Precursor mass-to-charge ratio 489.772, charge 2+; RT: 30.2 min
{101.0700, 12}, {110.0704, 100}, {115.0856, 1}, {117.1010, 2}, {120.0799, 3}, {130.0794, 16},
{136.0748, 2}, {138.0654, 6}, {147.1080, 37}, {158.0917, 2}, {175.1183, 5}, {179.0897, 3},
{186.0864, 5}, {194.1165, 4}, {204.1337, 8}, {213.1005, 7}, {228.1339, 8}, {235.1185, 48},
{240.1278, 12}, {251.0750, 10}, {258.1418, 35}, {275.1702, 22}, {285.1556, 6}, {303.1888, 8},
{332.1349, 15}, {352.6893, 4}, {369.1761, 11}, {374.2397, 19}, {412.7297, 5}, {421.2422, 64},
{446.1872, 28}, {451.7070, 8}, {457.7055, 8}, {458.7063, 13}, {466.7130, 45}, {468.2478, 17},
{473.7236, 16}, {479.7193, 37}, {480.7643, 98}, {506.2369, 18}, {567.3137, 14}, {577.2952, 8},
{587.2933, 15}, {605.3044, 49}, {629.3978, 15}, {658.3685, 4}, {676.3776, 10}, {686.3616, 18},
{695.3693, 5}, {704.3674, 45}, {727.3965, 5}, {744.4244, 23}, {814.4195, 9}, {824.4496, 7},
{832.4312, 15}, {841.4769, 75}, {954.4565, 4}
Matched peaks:
101.0700: imm(Q)
110.0704: imm(H)
228.1339: internal-VQ
235.1185: b2
258.1418: y2-NH3
275.1702: y2
332.1349: b3-H2O
352.6893: b7^2
369.1761: internal-PDGV
374.2397: y3
412.7297: y8-NH3^2
421.2422: y8^2
468.2478: internal-PDGVV
480.7643: prec-H2O^2
506.2369: b5
567.3137: internal-PDGVVV
587.2933: b6-H2O
605.3044: b6
629.3978: y6
676.3776: a7
686.3616: b7-H2O
704.3674: b7
727.3965: y7-NH3
744.4244: y7
814.4195: b8-H2O
824.4496: y8-NH3
832.4312: b8
841.4769: y8
First choice: HPDGVVVQK
Posterior probability: 0.99
PTMs: none | Chemical formula: C43H71N13O13 | Intensity explained: 71% | Bonds covered: 7 of 8 | Residues the ladder does not order: G4-V5

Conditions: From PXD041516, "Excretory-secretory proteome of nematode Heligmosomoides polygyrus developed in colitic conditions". The sample is from Heligmosomoides polygyrus bakeri. The sample: material: excretory-secretory products; time: L4 stage (6 days post infection). The enzyme used for digestion was trypsin. Note that the instrument was LTQ Orbitrap Elite.